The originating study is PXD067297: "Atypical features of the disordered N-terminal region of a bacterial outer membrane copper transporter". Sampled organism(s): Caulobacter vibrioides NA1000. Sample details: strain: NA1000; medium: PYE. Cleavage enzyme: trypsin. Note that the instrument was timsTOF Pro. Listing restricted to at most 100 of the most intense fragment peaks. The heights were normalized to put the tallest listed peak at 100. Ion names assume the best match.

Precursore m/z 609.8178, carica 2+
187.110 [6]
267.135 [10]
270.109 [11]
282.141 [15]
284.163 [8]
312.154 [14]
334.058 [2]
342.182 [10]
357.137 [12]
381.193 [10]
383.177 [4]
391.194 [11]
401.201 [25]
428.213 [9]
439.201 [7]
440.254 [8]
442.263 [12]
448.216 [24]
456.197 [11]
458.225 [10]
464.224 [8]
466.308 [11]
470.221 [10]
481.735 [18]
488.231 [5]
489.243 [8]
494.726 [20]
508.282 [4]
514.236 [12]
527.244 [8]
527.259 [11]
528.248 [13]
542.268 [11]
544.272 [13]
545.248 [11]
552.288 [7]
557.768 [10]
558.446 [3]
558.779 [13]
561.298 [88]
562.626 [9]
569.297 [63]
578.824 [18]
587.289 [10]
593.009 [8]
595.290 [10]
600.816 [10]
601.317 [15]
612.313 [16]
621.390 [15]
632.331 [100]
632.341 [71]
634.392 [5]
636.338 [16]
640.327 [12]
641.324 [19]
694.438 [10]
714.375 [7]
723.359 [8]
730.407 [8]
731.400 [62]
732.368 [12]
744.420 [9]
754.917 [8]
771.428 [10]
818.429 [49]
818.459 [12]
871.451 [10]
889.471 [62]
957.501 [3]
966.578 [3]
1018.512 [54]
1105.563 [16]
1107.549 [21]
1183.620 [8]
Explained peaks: 391.194 is y3 +TDR, 448.216 is y4 +G, 561.298 is y5 +I, 632.341 is y6 +A, 731.400 is y7 +V, 818.429 is y8 +S, 889.471 is y9 +A, 1018.512 is y10 +E, 1105.563 is y11 +S, 401.201 is b4, 488.231 is b5 +S, 771.428 is b8 +VAI, 544.272 is y5-17, 714.375 is y7-17, 871.451 is y9-18, 312.154 is b3-18, 470.221 is b5-18, 569.297 is b6-18, 640.327 is b7-18, 600.816 is p-18^2+, 601.317 is p-17^2+
Plausible peptides:
  LSEASVAIGTDR, near certain
Mods: none; Theoretical neutral mass: 1217.6252 Da; Intensity explained: 50%; From protein: TonB-dependent receptor (CCNA_03549, A0A0H3CBV8); Location: 54-65; Precursor neutral mass: 1217.621 Da